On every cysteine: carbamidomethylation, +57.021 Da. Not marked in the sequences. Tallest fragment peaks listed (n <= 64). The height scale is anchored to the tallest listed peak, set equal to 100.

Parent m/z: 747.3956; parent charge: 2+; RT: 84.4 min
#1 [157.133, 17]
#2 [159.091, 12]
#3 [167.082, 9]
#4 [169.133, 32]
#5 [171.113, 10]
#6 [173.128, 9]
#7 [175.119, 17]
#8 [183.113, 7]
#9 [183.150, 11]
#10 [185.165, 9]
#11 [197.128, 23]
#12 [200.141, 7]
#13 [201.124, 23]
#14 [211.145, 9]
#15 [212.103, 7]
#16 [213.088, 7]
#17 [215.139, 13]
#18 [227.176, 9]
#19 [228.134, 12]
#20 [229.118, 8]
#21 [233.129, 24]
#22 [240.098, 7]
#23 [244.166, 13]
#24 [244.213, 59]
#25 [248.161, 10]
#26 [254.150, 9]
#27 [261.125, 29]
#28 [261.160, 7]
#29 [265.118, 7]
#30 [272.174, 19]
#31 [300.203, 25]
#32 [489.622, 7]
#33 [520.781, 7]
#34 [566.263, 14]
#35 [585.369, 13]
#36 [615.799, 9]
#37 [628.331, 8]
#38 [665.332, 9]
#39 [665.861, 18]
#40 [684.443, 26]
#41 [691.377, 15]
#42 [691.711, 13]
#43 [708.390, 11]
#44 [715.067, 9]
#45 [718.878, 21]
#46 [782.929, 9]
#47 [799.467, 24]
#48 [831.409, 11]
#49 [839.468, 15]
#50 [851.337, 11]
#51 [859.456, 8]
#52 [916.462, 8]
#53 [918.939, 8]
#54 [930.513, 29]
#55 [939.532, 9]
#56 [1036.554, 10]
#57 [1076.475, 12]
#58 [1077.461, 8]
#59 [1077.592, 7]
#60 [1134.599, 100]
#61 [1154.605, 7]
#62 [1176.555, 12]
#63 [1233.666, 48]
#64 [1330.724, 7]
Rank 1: YPVGFMDVLSIPR - 0.99
Modified residues: none; Chemical formula: C70H108N16O18S; Explained intensity: 38%; Bond coverage: 10 of 12
Fragment assignments: y1 (175.119), a2 (233.129), internal-PVG (254.150), b2 (261.125), y2 (272.174), y5 (585.369), y12++ (665.861), y6 (684.443), y7 (799.467), y8 (930.513), y9 (1077.592), y10 (1134.599), y11 (1233.666), y12 (1330.724)

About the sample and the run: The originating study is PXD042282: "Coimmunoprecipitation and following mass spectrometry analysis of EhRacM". Sample from Entamoeba histolytica HM-1:IMSS. The study asks which proteins bind the Rho small GTPase EhRacM, a negative regulator of macropinocytosis in Entamoeba histolytica. HA-tagged EhRacM and an empty HA vector (mock) were expressed in trophozoites, crosslinked, and immunoprecipitated with anti-HA. Three independent co-IP pairs were analysed by shotgun proteomics. Sample details: strain: HM-1:IMSS; material: trophozoites; genotype: HA-EhRacM overexpression; treatment: DSP crosslinking; medium: BIS medium; extract: anti-HA co-immunoprecipitation eluate. The peptides result from digestion with trypsin. The mass spectrometer was Orbitrap Fusion Lumos.